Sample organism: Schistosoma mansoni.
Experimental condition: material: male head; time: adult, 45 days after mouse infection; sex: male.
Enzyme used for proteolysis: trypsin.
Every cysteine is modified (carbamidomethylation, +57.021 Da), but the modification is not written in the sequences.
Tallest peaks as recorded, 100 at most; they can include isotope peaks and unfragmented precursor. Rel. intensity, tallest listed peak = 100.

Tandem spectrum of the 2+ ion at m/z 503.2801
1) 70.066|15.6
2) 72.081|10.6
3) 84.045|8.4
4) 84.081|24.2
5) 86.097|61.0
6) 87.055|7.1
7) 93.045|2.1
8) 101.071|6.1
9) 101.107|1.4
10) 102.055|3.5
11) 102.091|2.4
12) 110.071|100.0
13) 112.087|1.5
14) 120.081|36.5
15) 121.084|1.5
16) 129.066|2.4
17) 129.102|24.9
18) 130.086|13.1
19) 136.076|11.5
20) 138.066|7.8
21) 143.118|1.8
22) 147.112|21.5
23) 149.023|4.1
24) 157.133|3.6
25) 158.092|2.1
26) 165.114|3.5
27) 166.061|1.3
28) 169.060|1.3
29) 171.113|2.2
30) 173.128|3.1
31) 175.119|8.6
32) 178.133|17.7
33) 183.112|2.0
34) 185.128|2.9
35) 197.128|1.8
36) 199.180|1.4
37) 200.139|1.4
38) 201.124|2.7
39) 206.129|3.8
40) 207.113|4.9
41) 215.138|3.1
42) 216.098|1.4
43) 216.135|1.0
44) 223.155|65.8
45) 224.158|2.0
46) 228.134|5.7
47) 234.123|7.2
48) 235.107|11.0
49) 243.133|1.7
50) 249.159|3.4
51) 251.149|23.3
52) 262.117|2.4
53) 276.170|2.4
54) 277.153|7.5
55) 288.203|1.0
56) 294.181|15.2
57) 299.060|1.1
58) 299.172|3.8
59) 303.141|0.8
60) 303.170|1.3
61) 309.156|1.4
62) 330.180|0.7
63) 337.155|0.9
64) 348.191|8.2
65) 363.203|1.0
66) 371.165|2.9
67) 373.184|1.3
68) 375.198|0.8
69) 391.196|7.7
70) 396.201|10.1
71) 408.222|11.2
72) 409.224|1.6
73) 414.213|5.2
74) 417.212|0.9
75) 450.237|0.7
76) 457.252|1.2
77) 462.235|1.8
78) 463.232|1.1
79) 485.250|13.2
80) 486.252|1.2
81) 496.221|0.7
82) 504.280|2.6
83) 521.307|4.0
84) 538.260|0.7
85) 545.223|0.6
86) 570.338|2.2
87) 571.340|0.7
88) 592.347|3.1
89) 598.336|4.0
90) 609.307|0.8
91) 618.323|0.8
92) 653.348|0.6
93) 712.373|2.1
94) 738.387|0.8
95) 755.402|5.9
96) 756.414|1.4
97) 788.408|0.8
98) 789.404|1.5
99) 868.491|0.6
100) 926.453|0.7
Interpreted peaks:
y1 147.112
y2 294.181
y3 408.222
y4 521.307
y5 592.347
y6 755.402
y7 868.491
b2 251.149
b3 414.213
b4 485.250
b5 598.336
b6 712.373
y1-H2O 129.102
y1-NH3 130.086
y2-H2O 276.170
y2-NH3 277.153
y3-NH3 391.196
y6-NH3 738.387
b3-H2O 396.201
b4-H2O++ 234.123
a2 223.155
a4 457.252
a5 570.338
internal-AI-CO 157.133
internal-AI 185.128
internal-IN-CO 200.139
internal-YA-CO 207.113
internal-IN 228.134
internal-YA 235.107
internal-NF 262.117
internal-AIN 299.172
internal-IYA 348.191
internal-YAIN 462.235
immonium K-NH3 84.081
immonium L/I 86.097
immonium N 87.055
immonium K 101.107
immonium H 110.071
immonium F 120.081
immonium Y 136.076
immonium F isotope 121.084
a2 isotope 224.158
y3 isotope 409.224
b4 isotope 486.252
a5 isotope 571.340
Ranked matches: {"HIYAINFK": "99%"}
PTMs: none | Elemental formula: C49H72N12O11 | Share of listed intensity explained: 78% | Backbone bonds with an ion: 7 of 7 | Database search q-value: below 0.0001 | Protein's organism: Schistosoma mansoni | Order taken from the database: none